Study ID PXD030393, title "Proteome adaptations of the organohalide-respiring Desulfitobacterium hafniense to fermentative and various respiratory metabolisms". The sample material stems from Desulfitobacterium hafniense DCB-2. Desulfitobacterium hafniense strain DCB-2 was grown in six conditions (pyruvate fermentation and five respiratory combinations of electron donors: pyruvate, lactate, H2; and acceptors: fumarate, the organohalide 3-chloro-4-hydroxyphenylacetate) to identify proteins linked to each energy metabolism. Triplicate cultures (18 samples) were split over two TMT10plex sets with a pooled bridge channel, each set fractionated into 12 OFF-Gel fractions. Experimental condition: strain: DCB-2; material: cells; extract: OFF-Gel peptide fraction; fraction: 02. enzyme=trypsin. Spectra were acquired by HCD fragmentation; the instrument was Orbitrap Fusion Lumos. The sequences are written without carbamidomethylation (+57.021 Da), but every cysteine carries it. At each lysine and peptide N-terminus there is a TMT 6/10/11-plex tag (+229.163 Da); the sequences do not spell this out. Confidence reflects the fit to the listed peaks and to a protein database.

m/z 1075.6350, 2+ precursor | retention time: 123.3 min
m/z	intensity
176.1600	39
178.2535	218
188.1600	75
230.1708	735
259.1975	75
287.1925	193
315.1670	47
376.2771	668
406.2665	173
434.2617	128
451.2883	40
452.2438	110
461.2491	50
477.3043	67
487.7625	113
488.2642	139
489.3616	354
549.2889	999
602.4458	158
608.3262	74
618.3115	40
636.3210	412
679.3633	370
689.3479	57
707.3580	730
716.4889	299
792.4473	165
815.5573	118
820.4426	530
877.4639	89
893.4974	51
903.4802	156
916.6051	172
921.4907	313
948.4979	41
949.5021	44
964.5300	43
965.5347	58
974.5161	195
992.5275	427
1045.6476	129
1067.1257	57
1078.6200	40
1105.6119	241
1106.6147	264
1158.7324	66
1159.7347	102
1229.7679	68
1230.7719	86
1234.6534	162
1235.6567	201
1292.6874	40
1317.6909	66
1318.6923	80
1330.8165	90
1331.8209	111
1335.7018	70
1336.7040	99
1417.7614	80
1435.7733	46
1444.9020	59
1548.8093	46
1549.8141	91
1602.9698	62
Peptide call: GFDSAITAIETVNLLK (near certain, 99%)
Modifications: only the fixed ones
Theoretical neutral mass: 2149.2400 Da
Matched intensity: 86%
Cleavages seen: 15 of 15
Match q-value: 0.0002
Precursor neutral mass: 2149.255 Da
Residues whose order the peaks leave open: none
Ions assigned: y1 (376.2771), y2 (489.3616), y3 (602.4458), y4 (716.4889), y5 (815.5573), y6 (916.6051), y7 (1045.6476), y8 (1158.7324), y9 (1229.7679), y10 (1330.8165), b1 (287.1925), b2 (434.2617), b3 (549.2889), b4 (636.3210), b5 (707.3580), b6 (820.4426), b7 (921.4907), b8 (992.5275), b9 (1105.6119), b10 (1234.6534), b11 (1335.7018), b13 (1548.8093), b4-H2O (618.3115), b5-H2O (689.3479), b7-H2O (903.4802), b8-H2O (974.5161), b11-H2O (1317.6909), a1 (259.1975), a2 (406.2665), a4 (608.3262), a5 (679.3633), a6 (792.4473), a7 (893.4974), a8 (964.5300), parent-NH3²⁺ (1067.1257), TVN internal (315.1670), cleaved tag (230.1708), b9+i (1106.6147), y9+i (1230.7719), b10+i (1235.6567), b11-H2O+i (1318.6923), y10+i (1331.8209), b11+i (1336.7040)